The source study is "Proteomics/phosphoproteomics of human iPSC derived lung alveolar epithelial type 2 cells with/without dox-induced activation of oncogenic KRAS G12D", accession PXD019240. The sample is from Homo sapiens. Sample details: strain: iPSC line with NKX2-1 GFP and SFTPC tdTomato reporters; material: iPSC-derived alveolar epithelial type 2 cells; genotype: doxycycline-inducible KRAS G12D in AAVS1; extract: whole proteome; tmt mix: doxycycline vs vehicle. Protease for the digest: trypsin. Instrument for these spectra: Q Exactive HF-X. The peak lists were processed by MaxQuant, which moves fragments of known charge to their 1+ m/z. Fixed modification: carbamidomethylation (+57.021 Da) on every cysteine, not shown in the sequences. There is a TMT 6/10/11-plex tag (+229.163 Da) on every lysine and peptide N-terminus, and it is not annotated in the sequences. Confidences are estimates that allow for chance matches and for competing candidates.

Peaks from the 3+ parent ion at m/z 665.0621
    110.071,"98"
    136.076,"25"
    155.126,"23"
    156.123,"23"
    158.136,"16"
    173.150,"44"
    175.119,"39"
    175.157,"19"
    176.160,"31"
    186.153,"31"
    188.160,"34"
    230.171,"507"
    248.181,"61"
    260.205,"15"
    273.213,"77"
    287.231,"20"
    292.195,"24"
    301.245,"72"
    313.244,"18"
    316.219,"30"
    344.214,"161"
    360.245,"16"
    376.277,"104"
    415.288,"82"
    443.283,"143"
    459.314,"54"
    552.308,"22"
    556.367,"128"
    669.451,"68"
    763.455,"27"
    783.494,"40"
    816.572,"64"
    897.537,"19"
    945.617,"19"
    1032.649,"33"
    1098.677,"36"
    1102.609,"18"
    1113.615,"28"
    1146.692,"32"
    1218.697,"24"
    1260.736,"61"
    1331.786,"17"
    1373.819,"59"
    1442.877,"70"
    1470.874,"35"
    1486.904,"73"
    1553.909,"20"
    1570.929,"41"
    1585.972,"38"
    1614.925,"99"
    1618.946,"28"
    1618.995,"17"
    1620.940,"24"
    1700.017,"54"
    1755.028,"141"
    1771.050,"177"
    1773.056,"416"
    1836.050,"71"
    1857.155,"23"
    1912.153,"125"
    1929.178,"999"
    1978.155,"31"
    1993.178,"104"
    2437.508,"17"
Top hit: NVLLNNSEKM(ox)K - 0.99
Modified residues: oxidation on M10
Formula: C78[13C]12H156N19[15N]3O25S
Theoretical neutral mass: 1992.1646 Da
Precursor error: -0.1 ppm
Explained intensity: 39%
Bonds covered: 9 of 10
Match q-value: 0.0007
Protein match: RNA cytosine C(5)-methyltransferase NSUN2 (NSUN2, Q08J23)
Organism: Homo sapiens
Precursor neutral mass: 1992.164 Da
Explained peaks:
    110.071,"98" (unassigned)
    136.076,"25" (unassigned)
    155.126,"23" (unassigned)
    156.123,"23" (unassigned)
    158.136,"16" (unassigned)
    173.150,"44" (unassigned)
    175.119,"39" (unassigned)
    175.157,"19" (unassigned)
    176.160,"31" (unassigned)
    186.153,"31" (unassigned)
    188.160,"34" (unassigned)
    230.171,"507" (whole tag)
    248.181,"61" (unassigned)
    260.205,"15" (unassigned)
    273.213,"77" (unassigned)
    287.231,"20" (unassigned)
    292.195,"24" (unassigned)
    301.245,"72" (unassigned)
    313.244,"18" (unassigned)
    316.219,"30" (a1)
    344.214,"161" (b1)
    360.245,"16" (unassigned)
    376.277,"104" (y1)
    415.288,"82" (a2)
    443.283,"143" (b2)
    459.314,"54" (y2-CH4SO)
    552.308,"22" (unassigned)
    556.367,"128" (b3)
    669.451,"68" (b4)
    763.455,"27" (unassigned)
    783.494,"40" (b5)
    816.572,"64" (y3-CH4SO)
    897.537,"19" (b6)
    945.617,"19" (y4-CH4SO)
    1032.649,"33" (y5-CH4SO)
    1098.677,"36" (unassigned)
    1102.609,"18" (unassigned)
    1113.615,"28" (b8)
    1146.692,"32" (y6-CH4SO)
    1218.697,"24" (unassigned)
    1260.736,"61" (y7-CH4SO)
    1331.786,"17" (unassigned)
    1373.819,"59" (y8-CH4SO)
    1442.877,"70" (a9)
    1470.874,"35" (b9)
    1486.904,"73" (y9-CH4SO)
    1553.909,"20" (b10-CH4SO)
    1570.929,"41" (unassigned)
    1585.972,"38" (y10-CH4SO)
    1614.925,"99" (unassigned)
    1618.946,"28" (unassigned)
    1618.995,"17" (unassigned)
    1620.940,"24" (unassigned)
    1700.017,"54" (unassigned)
    1755.028,"141" (unassigned)
    1771.050,"177" (unassigned)
    1773.056,"416" (unassigned)
    1836.050,"71" (unassigned)
    1857.155,"23" (unassigned)
    1912.153,"125" (unassigned)
    1929.178,"999" (unassigned)
    1978.155,"31" (unassigned)
    1993.178,"104" (precursor)
    2437.508,"17" (unassigned)